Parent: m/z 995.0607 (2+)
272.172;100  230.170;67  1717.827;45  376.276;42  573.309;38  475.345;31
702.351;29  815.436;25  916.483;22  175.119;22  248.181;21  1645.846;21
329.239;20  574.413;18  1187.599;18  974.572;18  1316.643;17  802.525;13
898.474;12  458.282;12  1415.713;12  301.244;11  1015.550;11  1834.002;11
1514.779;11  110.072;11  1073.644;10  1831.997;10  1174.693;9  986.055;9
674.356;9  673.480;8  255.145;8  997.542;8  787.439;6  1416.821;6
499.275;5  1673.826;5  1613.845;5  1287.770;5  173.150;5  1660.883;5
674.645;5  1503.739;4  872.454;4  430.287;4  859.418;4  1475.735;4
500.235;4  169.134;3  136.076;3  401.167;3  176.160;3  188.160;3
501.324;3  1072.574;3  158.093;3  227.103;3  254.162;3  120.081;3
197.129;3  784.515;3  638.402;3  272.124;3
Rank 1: (tmt)-VEDELTVGDEVVVK(tmt)
ID confidence: almost certain
Mods: a TMT 6/10/11-plex tag on the N-terminus and a TMT 6/10/11-plex tag on K14
Calculated mass: 1988.1083 Da
Share of listed intensity explained: 62%
Backbone bonds with an ion: 13 of 13
Measured neutral mass: 1988.107 Da
Stretches of unproven order: none
Marked peaks: cleaved tag 230.170, y1 376.276, b3 573.309, y2 475.345, b4 702.351, b5 815.436, b6 916.483, b1 329.239, y3 574.413, b9 1187.599, y7 974.572, b10 1316.643, y5 802.525, b6-H2O 898.474, b2 458.282, b11 1415.713, a1 301.244, b7 1015.550, b12 1514.779, y8 1073.644, y9 1174.693, precursor-H2O++ 986.055, a4 674.356, y4 673.480, b7-H2O 997.542, a5 787.439, y11 1416.821, b13 1613.845, y10 1287.770, y13 1660.883, a2 430.287, internal-VGDE 401.167, b8 1072.574, y5-H2O 784.515, internal-VGD 272.124

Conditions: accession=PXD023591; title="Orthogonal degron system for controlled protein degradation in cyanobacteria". Taxonomy: Synechococcus elongatus PCC 7942 = FACHB-805. Sample details: strain: PCC 7942; method: TMT labelling, nanoLC-MS/MS Q Exactive HF-X, HCD DDA; mixed conditions: uninduced, 2 h induced, 4 h induced degron system (3 replicates each). Cleaved with trypsin.